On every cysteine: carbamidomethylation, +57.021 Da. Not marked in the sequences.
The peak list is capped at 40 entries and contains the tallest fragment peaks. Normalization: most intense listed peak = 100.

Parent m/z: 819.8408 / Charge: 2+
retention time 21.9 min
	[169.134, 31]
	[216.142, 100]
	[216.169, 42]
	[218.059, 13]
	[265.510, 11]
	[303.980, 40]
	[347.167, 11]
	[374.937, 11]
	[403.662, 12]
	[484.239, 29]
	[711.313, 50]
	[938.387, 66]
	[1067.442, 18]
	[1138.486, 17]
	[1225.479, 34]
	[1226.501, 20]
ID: GCPVSAEPSDSTCGSK
ID confidence: 0.90
Elemental formula: C63H103N19O28S2 | Calculated monoisotopic mass: 1637.6661 Da | Explained intensity: 45% | Organism: Bos taurus | Residues the ladder does not order: G1-C2, P3-V4, P8-K16
What each peak is:
	[169.134, 31] none
	[216.142, 100] none
	[216.169, 42] none
	[218.059, 13] b2
	[265.510, 11] none
	[303.980, 40] none
	[347.167, 11] none
	[374.937, 11] none
	[403.662, 12] none
	[484.239, 29] int PVSAE
	[711.313, 50] y14++
	[938.387, 66] y9
	[1067.442, 18] y10
	[1138.486, 17] y11
	[1225.479, 34] y12
	[1226.501, 20] none

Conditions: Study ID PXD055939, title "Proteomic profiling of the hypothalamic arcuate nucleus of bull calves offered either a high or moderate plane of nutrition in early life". This one is from Bos taurus. Recorded for this sample: material: hypothalamic arcuate nucleus. Digestion: trypsin. For these measurements the instrument was Q Exactive HF and fragmentation was done by HCD.